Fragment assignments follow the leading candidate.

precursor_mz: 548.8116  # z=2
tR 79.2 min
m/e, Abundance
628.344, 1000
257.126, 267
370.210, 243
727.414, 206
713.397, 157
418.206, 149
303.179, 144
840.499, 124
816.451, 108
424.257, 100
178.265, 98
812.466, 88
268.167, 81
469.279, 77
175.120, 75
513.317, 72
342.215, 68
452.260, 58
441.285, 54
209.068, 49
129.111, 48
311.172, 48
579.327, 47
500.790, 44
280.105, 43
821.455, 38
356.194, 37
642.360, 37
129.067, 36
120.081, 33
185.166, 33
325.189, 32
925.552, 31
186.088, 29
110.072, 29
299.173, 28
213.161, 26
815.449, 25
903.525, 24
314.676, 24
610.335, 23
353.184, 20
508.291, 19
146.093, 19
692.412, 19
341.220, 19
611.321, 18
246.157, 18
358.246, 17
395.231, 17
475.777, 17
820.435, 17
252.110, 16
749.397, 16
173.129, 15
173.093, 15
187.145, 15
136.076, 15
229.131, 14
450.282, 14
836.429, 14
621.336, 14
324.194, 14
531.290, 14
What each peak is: 175.120 (y1), 246.157 (y2), 303.179 (y3), 418.206 (y4), 531.290 (y5), 628.344 (y6), 314.676 (y6++), 727.414 (y7), 840.499 (y8), 129.067 (b2), 257.126 (b3), 370.210 (b4), 469.279 (b5), 611.321 (y6-NH3), 353.184 (b4-NH3), 229.131 (a3), 342.215 (a4), 441.285 (a5), 185.166 (internal-LV-CO), 186.088 (internal-GQ), 213.161 (internal-LV), 299.173 (internal-GQL), 341.220 (internal-QLV)
Shortlist:
1. AGQLVPIN[Deamidated]GAR (high, 99%)
Modifications: deamidation on N8 | Chemical formula: C47H81N15O15 | Calculated monoisotopic mass: 1095.6037 Da | Precursor error: +4.5 ppm | Backbone bonds with an ion: 9 of 10 | Protein: Lysophospholipase L2 protein (pldB, Q2K4A8) | Position in protein: 276-286 | Taxon: Rhizobium etli | Precursor neutral mass: 1095.609 Da | Order not fixed by the main ion series: A1-G2

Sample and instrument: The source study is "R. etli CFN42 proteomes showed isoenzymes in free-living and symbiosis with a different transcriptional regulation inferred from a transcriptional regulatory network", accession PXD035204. Material from Rhizobium etli CFN 42 was analysed. Sample conditions: strain: CFN42; material: bacteroids from root nodules; setting: symbiosis with Phaseolus vulgaris; time: 18 days post-inoculation. The digesting enzyme was trypsin. Setup: LTQ, HCD.